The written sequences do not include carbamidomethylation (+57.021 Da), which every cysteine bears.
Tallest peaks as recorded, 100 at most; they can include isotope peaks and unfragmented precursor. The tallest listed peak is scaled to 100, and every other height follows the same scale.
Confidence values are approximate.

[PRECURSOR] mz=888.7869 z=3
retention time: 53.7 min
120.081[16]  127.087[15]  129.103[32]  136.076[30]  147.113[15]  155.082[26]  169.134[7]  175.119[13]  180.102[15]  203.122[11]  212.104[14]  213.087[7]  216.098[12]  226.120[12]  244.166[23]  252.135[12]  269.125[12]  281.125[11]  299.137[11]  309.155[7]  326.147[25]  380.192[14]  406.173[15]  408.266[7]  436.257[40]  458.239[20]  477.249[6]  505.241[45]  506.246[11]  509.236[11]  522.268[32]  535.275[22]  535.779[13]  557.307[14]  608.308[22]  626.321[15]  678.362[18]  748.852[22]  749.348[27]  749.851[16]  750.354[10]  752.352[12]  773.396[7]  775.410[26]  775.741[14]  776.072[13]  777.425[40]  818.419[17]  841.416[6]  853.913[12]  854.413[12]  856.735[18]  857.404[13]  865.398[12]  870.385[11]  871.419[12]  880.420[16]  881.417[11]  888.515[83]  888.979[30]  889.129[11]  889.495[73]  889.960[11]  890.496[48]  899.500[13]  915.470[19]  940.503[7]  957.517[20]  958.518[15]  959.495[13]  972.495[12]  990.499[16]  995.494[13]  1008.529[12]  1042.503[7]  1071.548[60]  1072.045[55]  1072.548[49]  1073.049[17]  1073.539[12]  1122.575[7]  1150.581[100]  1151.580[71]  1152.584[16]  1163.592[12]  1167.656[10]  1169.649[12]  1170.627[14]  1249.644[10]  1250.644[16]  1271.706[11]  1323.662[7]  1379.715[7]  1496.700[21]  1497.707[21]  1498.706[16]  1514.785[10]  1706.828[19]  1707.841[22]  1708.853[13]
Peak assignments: 147.113 (y1); 990.499 (y8); 1496.700 (y12); 748.852 (y12^2+); 1706.828 (y14); 853.913 (y14^2+); 1071.548 (y19^2+); 155.082 (b2); 212.104 (b3); 326.147 (b4); 522.268 (b6); 773.396 (b9); 957.517 (b11); 1167.656 (b13); 1379.715 (b15); 129.103 (y1-H2O); 972.495 (y8-H2O); 880.420 (y15-H2O^2+); 406.173 (b5-NH3); 505.241 (b6-NH3); 940.503 (b11-NH3); 127.087 (a2); 252.135 (internal PGP); 269.125 (internal PGN); 436.257 (internal PGPLA); 136.076 (Imm-Y); 506.246 (b6-NH3 iso1); 749.348 (y12^2+ iso1); 749.851 (y12^2+ iso2); 750.354 (y12^2+ iso3); 854.413 (y14^2+ iso1); 958.518 (b11 iso1); 1072.045 (y19^2+ iso1); 1072.548 (y19^2+ iso2); 1073.049 (y19^2+ iso3); 1497.707 (y12 iso1); 1498.706 (y12 iso2); 1707.841 (y14 iso1); 1708.853 (y14 iso2)
Likeliest peptide: GPGNPVPGPLAPLPDYMSEEKLQEK selected as M+1
Match confidence: probable
Other possibilities: none
Elemental formula: C119H187N29O38S; Theoretical neutral mass: 2662.3313 Da; Intensity explained: 42%; Backbone bonds with an ion: 10 of 24; Protein: Pre-mRNA-processing-splicing factor 8 (PRPF8, Q6P2Q9); Measured neutral mass: 2663.339 Da (M+1 peak); Stretches of unproven order: G1-P2, P5-V6, P7-P9, L10-A11, P12-L13, P14-D15, Y16-M17, S18-E24

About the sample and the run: The biological source of the sample is Homo sapiens. Proteins were digested with trypsin. Fragmentation: HCD.